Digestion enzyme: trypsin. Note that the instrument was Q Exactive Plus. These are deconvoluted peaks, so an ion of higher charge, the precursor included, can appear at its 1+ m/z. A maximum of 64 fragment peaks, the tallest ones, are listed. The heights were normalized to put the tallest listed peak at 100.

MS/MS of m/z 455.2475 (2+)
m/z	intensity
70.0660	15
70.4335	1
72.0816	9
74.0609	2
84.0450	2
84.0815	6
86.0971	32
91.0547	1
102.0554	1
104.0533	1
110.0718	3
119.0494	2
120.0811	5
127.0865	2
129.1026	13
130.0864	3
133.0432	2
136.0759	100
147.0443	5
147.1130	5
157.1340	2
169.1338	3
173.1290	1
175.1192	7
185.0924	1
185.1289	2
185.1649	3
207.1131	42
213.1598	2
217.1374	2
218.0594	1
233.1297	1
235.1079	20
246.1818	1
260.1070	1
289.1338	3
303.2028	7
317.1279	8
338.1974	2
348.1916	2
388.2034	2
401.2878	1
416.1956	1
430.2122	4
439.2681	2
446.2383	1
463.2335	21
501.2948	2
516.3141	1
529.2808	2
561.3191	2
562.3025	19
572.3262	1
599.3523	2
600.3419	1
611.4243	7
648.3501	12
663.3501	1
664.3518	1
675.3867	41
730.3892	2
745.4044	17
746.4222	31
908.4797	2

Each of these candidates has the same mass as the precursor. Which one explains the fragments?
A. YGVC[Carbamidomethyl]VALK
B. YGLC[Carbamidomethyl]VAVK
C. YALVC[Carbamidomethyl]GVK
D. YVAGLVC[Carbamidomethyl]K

Option C. b and y ions that find a matching peak: 2 for A, 3 for B, 10 for C and 2 for D.

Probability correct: 0.99
Fragment ions:
* 72.0816 = V immonium
* 84.0815 = K-NH3 immonium
* 86.0971 = L/I immonium
* 129.1026 = y1-H2O
* 130.0864 = y1-NH3
* 133.0432 = C(cam) immonium
* 136.0759 = Y immonium
* 147.1130 = y1
* 157.1340 = internal-AL-CO
* 185.1289 = internal-AL
* 185.1649 = internal-LV-CO
* 207.1131 = a2
* 213.1598 = internal-LV
* 218.0594 = internal-C[Carbamidomethyl]G
* 235.1079 = b2
* 246.1818 = y2
* 260.1070 = internal-VC[Carbamidomethyl]
* 303.2028 = y3
* 317.1279 = internal-VC[Carbamidomethyl]G
* 338.1974 = y6++
* 348.1916 = b3
* 416.1956 = internal-VC[Carbamidomethyl]GV
* 430.2122 = internal-LVC[Carbamidomethyl]G
* 446.2383 = precursor-H2O++
* 463.2335 = y4
* 562.3025 = y5
* 675.3867 = y6
* 746.4222 = y7